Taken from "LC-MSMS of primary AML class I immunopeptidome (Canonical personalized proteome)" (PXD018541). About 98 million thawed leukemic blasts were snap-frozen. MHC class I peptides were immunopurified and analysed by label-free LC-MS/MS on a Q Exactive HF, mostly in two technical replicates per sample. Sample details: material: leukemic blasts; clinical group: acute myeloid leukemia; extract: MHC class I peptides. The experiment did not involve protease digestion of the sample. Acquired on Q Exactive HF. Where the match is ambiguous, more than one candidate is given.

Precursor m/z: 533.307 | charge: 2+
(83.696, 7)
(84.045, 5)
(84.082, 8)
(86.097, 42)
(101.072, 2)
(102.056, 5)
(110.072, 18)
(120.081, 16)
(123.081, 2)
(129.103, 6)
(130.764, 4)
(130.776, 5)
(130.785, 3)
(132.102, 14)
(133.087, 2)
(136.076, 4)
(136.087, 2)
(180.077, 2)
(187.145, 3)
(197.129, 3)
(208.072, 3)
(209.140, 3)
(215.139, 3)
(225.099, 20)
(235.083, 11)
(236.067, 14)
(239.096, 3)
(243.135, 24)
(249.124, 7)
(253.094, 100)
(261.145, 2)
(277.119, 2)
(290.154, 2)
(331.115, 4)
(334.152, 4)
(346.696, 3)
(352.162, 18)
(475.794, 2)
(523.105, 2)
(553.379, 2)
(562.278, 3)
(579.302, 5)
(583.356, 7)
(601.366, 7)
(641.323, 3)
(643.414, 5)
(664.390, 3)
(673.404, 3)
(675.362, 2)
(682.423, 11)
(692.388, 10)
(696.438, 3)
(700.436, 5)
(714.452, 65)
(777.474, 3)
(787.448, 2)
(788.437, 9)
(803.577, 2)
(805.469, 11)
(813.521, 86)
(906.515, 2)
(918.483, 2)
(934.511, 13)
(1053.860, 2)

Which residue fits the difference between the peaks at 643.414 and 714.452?
They sit 71.038 apart, and that matches alanine (A) (residue mass 71.037).

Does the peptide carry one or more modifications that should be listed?
No modifications to list.

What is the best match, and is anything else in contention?
DHVARILEL (prob. 0.99)

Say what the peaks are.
{"immonium E-H2O": 84.05, "immonium L/I": 86.10, "immonium E": 102.06, "immonium H": 110.07, "y1": 132.10, "a2": 225.10, "b2-H2O": 235.08, "y2-H2O": 243.14, "b2": 253.09, "y2": 261.15, "b5^2+": 290.15, "b3-H2O": 334.15, "b6^2+": 346.70, "b3": 352.16, "y8^2+": 475.79, "b5-NH3": 562.28, "b5": 579.30, "y5": 643.41, "a6": 664.39, "b6-NH3": 675.36, "b6": 692.39, "y6-H2O": 696.44, "y6": 714.45, "a7": 777.47, "b7-NH3": 788.44, "b7": 805.47, "y7": 813.52, "a8": 906.52, "b8": 934.51}

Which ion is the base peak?
The ion b2 accounts for m/z 253.094: the first 2 residues (DH), charge 1+.

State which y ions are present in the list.
y1, y2, y5, y6, y7 and y8.

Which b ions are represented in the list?
b2, b3, b5, b6, b7 and b8.

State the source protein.
Calcium-binding and coiled-coil domain-containing protein 1 (CALCOCO1, Q9P1Z2), residues 225 to 233.